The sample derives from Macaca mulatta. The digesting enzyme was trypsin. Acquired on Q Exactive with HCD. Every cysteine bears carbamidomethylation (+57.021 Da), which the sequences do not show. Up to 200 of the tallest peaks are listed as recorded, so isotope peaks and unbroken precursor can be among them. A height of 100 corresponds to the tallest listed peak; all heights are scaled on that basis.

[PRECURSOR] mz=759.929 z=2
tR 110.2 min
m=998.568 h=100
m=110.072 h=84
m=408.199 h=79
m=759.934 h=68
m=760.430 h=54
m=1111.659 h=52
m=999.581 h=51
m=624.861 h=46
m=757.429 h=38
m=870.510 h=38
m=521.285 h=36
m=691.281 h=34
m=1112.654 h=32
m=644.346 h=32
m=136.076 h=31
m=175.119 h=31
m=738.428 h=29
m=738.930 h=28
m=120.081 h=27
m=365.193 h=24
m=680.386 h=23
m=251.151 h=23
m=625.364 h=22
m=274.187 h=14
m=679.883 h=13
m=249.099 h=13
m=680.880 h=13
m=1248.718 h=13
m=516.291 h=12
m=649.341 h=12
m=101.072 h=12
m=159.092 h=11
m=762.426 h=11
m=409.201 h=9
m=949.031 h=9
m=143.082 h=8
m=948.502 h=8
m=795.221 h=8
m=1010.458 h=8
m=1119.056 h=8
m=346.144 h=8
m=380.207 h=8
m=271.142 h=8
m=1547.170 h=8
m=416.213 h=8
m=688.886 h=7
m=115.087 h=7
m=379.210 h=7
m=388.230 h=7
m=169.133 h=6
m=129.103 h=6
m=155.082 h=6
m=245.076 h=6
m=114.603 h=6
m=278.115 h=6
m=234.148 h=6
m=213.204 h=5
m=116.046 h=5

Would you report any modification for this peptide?
Yes, the peptide carries carbamylation on the N-terminus.

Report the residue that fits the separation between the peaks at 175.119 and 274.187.
Observed 99.068, residue mass 99.068, matched to valine (V).

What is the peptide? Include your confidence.
[Carbamyl]-VQHIQLLQQNVR
Probability correct: 90%

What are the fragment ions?
y1+	175.119
y2+	274.187
y3+	388.230
y4+	516.291
y5+	644.346
y6+	757.429
y7+	870.510
y8+	998.568
y9+	1111.659
y10+	1248.718
y10++	624.861
y11++	688.886
b1+	143.082
b2+	271.142
b3+	408.199
b4+	521.285
b5+	649.341
b6+	762.426
y11-NH3++	680.386
a1+	115.087
a3+	380.207
precursor++	759.934
HI internal	251.151
QHI internal	379.210
imm Q	101.072
imm H	110.072
b3+ iso1	409.201
y10++ iso1	625.364
precursor++ iso1	760.430
y8+ iso1	999.581
y9+ iso1	1112.654

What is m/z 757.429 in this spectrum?
m/z 757.429 is y6+: the last 6 residues (LQQNVR), charge 1+.